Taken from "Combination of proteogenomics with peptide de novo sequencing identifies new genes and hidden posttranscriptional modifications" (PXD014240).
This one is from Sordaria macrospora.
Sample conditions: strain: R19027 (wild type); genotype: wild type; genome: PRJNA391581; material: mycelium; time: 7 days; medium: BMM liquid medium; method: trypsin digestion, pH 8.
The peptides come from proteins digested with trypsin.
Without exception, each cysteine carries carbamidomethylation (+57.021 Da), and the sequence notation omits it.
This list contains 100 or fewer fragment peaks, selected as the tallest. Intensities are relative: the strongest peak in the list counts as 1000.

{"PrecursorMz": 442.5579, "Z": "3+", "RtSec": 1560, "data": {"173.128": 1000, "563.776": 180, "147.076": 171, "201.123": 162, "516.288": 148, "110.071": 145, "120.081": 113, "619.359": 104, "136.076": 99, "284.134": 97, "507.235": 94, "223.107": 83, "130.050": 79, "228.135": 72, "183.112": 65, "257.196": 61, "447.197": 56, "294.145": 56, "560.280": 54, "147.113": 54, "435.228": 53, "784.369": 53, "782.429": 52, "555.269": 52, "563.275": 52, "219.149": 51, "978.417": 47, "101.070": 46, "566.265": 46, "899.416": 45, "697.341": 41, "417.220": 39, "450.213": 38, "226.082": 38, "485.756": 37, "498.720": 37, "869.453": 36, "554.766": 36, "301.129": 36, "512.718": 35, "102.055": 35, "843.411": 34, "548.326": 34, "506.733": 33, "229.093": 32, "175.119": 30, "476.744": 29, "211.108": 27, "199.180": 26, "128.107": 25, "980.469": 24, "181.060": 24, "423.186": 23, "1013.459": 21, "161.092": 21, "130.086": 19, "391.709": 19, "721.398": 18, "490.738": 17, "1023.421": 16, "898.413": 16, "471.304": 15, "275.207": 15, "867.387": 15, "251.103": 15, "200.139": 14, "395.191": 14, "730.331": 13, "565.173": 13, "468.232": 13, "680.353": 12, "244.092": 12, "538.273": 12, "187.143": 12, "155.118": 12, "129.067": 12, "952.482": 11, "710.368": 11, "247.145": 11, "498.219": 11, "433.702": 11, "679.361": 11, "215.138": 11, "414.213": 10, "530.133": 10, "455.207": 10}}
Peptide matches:
1) SLLNNSHLYHQ: 99%
Modifications: none
Molecular formula: C58H88N18O18
Calculated mass: 1324.6524 Da
Precursor error: -0.4 ppm
Intensity explained: 52%
Backbone bonds with an ion: 9 of 10
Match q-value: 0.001
Protein match: Dihydrolipoyl dehydrogenase (SMACR_08297, A0A8S8ZJB7)
Position in protein: 88-98
Protein's organism: Sordaria macrospora
Measured neutral mass: 1324.652 Da
Cleavage: one end was not made by the enzyme
Fragment matches:
- imm. Q, 101.070
- imm. H, 110.071
- y1-18, 129.067
- y1-17, 130.050
- imm. Y, 136.076
- y1, 147.076
- a2, 173.128
- b2-18, 183.112
- LN-28 internal, 200.139
- b2, 201.123
- LN internal, 228.135
- NN internal, 229.093
- y2, 284.134
- YH internal, 301.129
- HLY internal, 414.213
- y3, 447.197
- y8-17^2+, 498.219
- y8^2+, 506.733
- y9-17^2+, 554.766
- y4, 560.280
- y9^2+, 563.275
- y5, 697.341
- y6, 784.369
- y7, 898.413